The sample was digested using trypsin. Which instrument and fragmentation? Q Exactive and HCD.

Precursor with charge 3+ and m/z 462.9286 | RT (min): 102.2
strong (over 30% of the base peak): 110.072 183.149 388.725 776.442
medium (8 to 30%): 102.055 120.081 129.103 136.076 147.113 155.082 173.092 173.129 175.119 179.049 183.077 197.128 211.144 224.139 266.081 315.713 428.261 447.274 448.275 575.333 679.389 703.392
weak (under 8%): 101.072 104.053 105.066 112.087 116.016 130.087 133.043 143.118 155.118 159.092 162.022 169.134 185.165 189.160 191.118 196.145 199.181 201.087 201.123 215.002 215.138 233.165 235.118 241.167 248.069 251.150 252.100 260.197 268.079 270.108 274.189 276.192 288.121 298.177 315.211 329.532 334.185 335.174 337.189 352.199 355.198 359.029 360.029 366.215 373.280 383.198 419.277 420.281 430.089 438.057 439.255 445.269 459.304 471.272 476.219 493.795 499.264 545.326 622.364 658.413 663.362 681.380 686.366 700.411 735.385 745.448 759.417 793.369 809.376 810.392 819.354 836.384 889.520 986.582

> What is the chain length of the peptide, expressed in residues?
Number of residues: 12.

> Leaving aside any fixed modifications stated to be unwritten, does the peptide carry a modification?
Yes. To be listed: carbamidomethylation on K10.

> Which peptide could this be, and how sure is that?
EASLPLPGYK[Carbamidomethyl]VR
Assignment confidence: 0.90

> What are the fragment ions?
y6 = 776.442, y6++ = 388.725, y5 = 679.389, a2 = 173.092, y1 = 175.119, immonium Y = 136.076, b2-H2O = 183.077, a1 = 102.055, b3-H2O = 270.108, y8 = 986.582, y4 = 622.364, y8++ = 493.795, b2 = 201.087, y7 = 889.520, b3 = 288.121, y3 = 459.304, y7++ = 445.269, internal SLP = 298.177, y2 = 274.189, immonium R-NH3 = 112.087, b4-H2O = 383.198, y6-NH3 = 759.417

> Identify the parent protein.
Plastin-1 (PLS1, P19179, Gallus gallus), residues 42 to 53; the same sequence is also encoded elsewhere (other genes: 6).

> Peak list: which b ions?
b2 and b3.